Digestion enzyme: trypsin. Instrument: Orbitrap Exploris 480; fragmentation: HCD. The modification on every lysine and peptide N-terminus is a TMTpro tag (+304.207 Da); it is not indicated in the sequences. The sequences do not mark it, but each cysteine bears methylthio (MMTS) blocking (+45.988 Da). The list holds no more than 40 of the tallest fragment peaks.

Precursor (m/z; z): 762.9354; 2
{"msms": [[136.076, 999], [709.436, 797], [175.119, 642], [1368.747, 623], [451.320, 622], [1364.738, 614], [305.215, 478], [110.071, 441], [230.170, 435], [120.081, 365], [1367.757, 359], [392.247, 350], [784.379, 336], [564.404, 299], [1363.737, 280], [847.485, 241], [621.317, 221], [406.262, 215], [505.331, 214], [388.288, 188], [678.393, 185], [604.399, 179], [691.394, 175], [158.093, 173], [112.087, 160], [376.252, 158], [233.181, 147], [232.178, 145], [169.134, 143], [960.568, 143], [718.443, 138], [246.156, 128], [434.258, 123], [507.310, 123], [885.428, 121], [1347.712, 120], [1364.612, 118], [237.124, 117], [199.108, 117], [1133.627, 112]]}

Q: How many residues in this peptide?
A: Its length is 11 residues.

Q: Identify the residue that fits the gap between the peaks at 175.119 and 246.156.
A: It works out to 71.037, which fits alanine (A) (residue mass 71.037).

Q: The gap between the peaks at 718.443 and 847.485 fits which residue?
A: Taking the difference yields 129.042, in agreement with glutamate (E), residue mass 129.043.

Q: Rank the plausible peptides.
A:
  SLVNELAFTAR | 99%

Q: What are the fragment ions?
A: 112.087 -> immonium R-NH3; 120.081 -> immonium F; 158.093 -> y1-NH3; 175.119 -> y1; 246.156 -> y2; 305.215 -> intact tag; 392.247 -> b1; 505.331 -> b2; 604.399 -> b3; 678.393 -> y6; 718.443 -> b4; 847.485 -> b5; 960.568 -> b6; 1133.627 -> y10

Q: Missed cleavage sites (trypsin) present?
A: Zero missed sites.

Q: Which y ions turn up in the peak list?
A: y1, y2, y6 and y10.